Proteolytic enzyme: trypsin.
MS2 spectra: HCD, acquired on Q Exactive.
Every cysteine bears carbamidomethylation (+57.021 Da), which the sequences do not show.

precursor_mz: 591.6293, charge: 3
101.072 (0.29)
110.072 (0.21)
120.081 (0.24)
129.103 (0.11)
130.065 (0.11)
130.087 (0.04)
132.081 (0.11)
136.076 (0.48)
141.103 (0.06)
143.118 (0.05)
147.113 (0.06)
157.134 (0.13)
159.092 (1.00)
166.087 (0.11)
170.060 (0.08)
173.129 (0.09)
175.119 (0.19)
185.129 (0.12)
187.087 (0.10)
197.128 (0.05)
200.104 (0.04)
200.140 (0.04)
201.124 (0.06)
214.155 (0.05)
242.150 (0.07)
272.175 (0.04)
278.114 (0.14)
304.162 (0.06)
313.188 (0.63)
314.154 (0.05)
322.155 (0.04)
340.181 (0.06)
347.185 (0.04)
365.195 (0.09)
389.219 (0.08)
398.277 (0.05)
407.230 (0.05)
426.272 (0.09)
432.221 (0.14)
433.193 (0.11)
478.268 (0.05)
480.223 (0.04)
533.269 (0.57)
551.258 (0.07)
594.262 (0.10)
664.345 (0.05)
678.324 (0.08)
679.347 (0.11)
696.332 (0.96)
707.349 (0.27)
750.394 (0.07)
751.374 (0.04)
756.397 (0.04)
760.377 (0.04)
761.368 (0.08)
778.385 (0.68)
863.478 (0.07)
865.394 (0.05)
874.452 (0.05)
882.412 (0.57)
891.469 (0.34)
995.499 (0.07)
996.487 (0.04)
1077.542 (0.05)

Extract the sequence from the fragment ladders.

The precursor's neutral mass is 1771.866 Da, given m/z 591.6293 and charge 3+.

From the C-terminus, the y series, with water plus one proton (19.018) as its origin:
y1 175.119: +156.101 = R
y2 304.162: +129.043 = E
y3 432.221: +128.059 = Q
y4 533.269: +101.048 = T
y5 696.332: +163.063 = Y
y6 882.412: +186.080 = W
y7 995.499: +113.087 = L/I
What is left from the last y ion to MH+: 777.37 = a gap of unknown composition

b ions, from the N-terminus, starting at a proton (1.007):
b 365.195: +364.188 = a gap of unknown composition
b 594.262: +229.067 = a gap consistent with D + N
b 707.349: +113.087 = L/I
b 778.385: +71.036 = A
b 891.469: +113.084 = L/I
b 1077.542: +186.073 = W

That gives (364.188 Da)(229.067 Da)LALWYTQER; these steps do not settle the rest. L stands for leucine or isoleucine, which have the same mass.

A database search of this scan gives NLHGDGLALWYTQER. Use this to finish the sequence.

Gap 364.188 -> NLH (364.186)
Gap 229.067 -> GDG (229.070)
Calculated mass 1771.864 Da; observed 1771.866 Da.

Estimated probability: 99%
Fragment ions:
101.072	imm(Q)
110.072	imm(H)
136.076	imm(Y)
157.134	int. LA-28
159.092	imm(W)
175.119	y1
185.129	int. LA
200.140	a2
242.150	int. GLA
304.162	y2
347.185	b3-18
365.195	b3
432.221	y3
433.193	y6-17(2+)
533.269	y4
594.262	b6
678.324	y5-18
696.332	y5
707.349	b7
750.394	a8
760.377	b8-18
778.385	b8
863.478	a9
865.394	y6-17
874.452	b9-17
882.412	y6
891.469	b9
995.499	y7
1077.542	b10